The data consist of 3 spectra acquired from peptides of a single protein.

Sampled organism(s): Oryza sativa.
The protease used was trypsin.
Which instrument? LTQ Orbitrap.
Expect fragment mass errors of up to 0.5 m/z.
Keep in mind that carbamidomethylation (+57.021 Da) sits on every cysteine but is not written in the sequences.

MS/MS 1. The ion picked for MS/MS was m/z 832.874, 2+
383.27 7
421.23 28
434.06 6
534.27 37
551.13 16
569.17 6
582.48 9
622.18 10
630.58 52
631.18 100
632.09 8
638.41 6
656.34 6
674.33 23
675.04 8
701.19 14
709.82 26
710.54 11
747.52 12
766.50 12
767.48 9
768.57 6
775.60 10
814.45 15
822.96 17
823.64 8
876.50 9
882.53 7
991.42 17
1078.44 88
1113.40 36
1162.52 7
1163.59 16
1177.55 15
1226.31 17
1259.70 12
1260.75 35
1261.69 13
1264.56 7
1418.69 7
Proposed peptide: EPSSSVSDENVIMDR
Match confidence: 99%
Annotation: 421.23: y3, 534.27: y4, 747.52: y6, 876.50: y7, 991.42: y8, 1078.44: y9, 1177.55: y10, 1264.56: y11, 674.33: b7, 383.27: b4-H2O, 569.17: b6-H2O, 656.34: b7-H2O, 1113.40: b11-H2O

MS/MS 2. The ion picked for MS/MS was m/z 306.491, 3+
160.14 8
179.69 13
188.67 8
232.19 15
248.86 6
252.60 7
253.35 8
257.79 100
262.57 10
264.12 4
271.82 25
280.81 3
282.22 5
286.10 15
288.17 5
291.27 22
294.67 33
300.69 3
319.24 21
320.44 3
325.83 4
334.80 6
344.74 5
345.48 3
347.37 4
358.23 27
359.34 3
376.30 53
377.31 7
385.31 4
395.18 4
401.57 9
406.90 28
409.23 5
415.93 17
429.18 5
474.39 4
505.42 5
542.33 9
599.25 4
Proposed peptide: SGHLFGSGR
Match confidence: 99%
Annotation: 232.19: y2, 319.24: y3, 376.30: y4, 188.67: y4++, 415.93: y8++, 282.22: b3, 395.18: b4, 542.33: b5, 271.82: b5++, 599.25: b6, 358.23: y4-H2O, 179.69: y4-H2O++, 406.90: y8-H2O++, 264.12: b3-H2O, 291.27: b6-H2O++, 262.57: y5++ or b5-H2O++, 359.34: y4-H2O isotope

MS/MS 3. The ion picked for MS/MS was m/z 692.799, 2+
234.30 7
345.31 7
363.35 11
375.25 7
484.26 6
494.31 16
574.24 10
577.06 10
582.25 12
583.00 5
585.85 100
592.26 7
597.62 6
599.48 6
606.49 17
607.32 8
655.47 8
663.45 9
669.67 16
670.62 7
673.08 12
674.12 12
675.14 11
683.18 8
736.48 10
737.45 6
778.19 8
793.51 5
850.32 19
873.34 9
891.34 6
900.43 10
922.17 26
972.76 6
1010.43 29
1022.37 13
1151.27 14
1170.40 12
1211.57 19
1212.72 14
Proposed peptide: DVCCGVSLMESK
Match confidence: 99%
Annotation: 234.30: y2, 363.35: y3, 494.31: y4, 793.51: y7, 850.32: y8, 1010.43: y9, 1170.40: y10, 585.85: y10++, 375.25: b3, 592.26: b5, 778.19: b7, 891.34: b8, 1022.37: b9, 1151.27: b10, 345.31: y3-H2O, 574.24: b5-H2O, 673.08: b6-H2O, 873.34: b8-H2O

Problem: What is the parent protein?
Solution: Eukaryotic translation initiation factor 4G (Os07g0555200, B9FXV5).